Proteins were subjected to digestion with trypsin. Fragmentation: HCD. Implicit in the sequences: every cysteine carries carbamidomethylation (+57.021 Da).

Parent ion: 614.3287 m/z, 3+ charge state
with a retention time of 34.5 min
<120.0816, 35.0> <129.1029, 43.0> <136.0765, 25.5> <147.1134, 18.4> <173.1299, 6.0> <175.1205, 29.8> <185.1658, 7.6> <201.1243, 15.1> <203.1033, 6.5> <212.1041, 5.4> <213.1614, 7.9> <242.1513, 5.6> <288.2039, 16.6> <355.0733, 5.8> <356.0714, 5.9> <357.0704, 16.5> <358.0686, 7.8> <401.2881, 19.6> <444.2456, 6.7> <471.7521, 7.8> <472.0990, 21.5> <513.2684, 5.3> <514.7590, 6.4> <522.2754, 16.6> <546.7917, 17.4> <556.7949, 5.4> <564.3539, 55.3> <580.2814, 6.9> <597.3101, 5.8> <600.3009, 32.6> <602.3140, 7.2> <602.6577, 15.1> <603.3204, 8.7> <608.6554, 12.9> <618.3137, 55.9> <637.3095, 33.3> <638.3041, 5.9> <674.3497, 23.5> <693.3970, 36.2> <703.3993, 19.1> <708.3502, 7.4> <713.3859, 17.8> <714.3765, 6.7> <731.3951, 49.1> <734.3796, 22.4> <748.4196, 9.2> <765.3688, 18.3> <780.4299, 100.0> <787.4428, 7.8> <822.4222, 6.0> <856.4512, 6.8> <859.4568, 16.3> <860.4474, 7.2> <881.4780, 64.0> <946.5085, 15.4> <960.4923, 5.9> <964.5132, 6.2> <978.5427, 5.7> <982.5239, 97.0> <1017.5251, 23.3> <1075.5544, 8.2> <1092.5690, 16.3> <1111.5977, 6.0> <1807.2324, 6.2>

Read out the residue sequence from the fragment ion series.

With m/z 614.3287 and charge 3+, the precursor has a neutral mass of 1839.964 Da.

y-ion series, C-terminus onward, starting at 19.018 (water plus a proton):
y1 175.1205: +156.1027 = R
y2 288.2039: +113.0834 = L/I
y3 401.2881: +113.0842 = L/I
y4 564.3539: +163.0658 = Y
y5 693.3970: +129.0431 = possibly E
y6 780.4299: +87.0329 = S
y7 881.4780: +101.0481 = T
y8 982.5239: +101.0459 = T
From the last y ion to the intact peptide (MH+): 858.45 = a stretch of undetermined residues

Take a proton (1.007) as the start and read the b series from the N-terminus:
b? 444.2456: +443.2383 = a stretch of undetermined residues
b? 618.3137: +174.0681 = possibly S + S
b? 731.3951: +113.0814 = L/I
b? 859.4568: +128.0617 = Q
b? 960.4923: +101.0355 = T

Reading, N- to C-terminus: [443.2383][174.0681]LQTTS[129.0431]YLLR (unresolved stretches are given as masses). Leu and Ile weigh the same, so both are written L.

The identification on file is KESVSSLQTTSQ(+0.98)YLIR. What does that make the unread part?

KESV weighs 443.238, for the gap of 443.2383.
SS weighs 174.064, for the gap of 174.0681.
Q(+0.98) weighs 129.043, for the gap of 129.0431.
Peptide mass: 1839.958 Da (calculated).

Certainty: confident, 99%
What each peak is:
  136.08 imm Y
  173.13 SL-CO internal
  175.12 y1
  201.12 SL internal
  203.10 TT internal
  242.15 LQ internal
  288.20 y2
  401.29 y3
  444.25 b4
  471.75 b9-H2O++
  513.27 b5-H2O
  522.28 b10-H2O++
  546.79 y9-H2O++
  564.35 y4
  600.30 b6-H2O
  608.66 prec-NH3+++
  618.31 b6
  693.40 y5
  703.40 a7
  713.39 b7-H2O
  714.38 b7-NH3
  731.40 b7
  780.43 y6
  859.46 b8
  881.48 y7
  960.49 b9
  964.51 y8-H2O
  982.52 y8
  1092.57 y9-H2O